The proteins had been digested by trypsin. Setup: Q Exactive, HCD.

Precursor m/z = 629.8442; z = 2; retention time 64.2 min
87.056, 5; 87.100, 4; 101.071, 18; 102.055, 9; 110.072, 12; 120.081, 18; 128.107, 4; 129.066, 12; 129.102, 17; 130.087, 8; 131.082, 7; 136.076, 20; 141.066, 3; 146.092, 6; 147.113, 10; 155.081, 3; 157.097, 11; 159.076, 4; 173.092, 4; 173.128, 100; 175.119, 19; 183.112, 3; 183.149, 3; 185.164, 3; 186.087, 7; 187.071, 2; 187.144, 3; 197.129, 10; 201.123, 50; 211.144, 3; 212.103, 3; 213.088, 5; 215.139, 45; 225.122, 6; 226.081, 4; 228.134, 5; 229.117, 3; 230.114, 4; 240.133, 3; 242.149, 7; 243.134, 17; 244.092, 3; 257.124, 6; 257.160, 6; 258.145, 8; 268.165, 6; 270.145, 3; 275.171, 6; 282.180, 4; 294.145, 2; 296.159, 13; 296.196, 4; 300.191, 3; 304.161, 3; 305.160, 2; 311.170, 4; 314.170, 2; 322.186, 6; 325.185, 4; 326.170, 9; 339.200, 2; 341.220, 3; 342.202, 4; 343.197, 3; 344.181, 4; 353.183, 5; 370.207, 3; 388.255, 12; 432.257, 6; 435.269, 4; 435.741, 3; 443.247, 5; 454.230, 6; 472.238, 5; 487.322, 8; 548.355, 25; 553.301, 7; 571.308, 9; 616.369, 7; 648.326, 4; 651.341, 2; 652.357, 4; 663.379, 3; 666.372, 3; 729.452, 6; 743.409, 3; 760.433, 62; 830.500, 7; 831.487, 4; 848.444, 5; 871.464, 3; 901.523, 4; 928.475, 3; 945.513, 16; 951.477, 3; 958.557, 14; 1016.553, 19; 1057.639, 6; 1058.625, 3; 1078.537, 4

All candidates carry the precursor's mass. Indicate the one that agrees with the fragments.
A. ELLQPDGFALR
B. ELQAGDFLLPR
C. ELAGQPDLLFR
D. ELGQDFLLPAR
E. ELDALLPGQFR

Answer: C (ELAGQPDLLFR). The b and y ions that match come to 3 for A, 4 for B, 10 for C, 4 for D and 6 for E.

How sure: 99%
Annotation:
| m/z | ion |
|---|---|
| 101.071 | immonium Q |
| 102.055 | a1 |
| 120.081 | immonium F |
| 175.119 | y1 |
| 215.139 | a2 |
| 225.122 | b2-18 |
| 242.149 | int(LAG) |
| 243.134 | b2 |
| 257.124 | int(AGQ) |
| 296.159 | b3-18 |
| 305.160 | y2-17 |
| 314.170 | b3 |
| 322.186 | y2 |
| 326.170 | int(PDL) |
| 342.202 | int(DLL) |
| 353.183 | b4-18 |
| 370.207 | int(LAGQ) |
| 435.269 | y3 |
| 435.741 | y7-18^2 |
| 454.230 | int(QPDL) |
| 548.355 | y4 |
| 663.379 | y5 |
| 743.409 | y6-17 |
| 760.433 | y6 |
| 871.464 | y7-17 |
| 945.513 | y8 |
| 1016.553 | y9 |